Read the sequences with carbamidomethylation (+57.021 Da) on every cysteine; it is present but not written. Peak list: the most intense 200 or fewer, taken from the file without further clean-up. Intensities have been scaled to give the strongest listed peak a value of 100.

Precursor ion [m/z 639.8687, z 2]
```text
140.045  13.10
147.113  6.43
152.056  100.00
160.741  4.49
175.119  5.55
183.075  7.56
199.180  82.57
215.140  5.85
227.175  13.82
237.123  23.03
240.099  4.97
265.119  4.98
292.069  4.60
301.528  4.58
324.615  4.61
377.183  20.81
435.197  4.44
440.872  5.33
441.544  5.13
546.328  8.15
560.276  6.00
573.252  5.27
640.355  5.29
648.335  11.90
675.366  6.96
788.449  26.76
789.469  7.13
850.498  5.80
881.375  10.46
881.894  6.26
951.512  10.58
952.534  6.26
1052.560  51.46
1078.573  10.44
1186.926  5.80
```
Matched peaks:
147.113  y1+ +K
546.328  y5+
675.366  y6+ +E
788.449  y7+ +L
951.512  y8+ +Y
1052.560  y9+ +T
227.175  b2+ +LI
199.180  a2+
215.140  internal IT
237.123  internal TY-CO
265.119  internal TY
Proposed peptides: {"LITYLEQASLK": "99%"}
Mods: none | Molecular formula: C59H99N13O18 | Theoretical neutral mass: 1277.7231 Da | Precursor error: -0.2 ppm | Matched intensity: 48% | Bonds covered: 6 of 10 | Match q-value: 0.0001 | Observed mass: 1277.723 Da | Residues the ladder does not order: Q7-L10

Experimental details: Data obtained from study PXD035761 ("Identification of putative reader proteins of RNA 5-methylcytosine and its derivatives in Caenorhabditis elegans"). The sample material stems from Caenorhabditis elegans. Conditions of this sample: material: whole worm lysate, RNA bait pulldown; time: gravid adult; medium: NGM plates with E. coli HB101. Digestion was done with trypsin. Measured on Q Exactive. Fragments with a clear isotope pattern were recalculated as singly charged ions.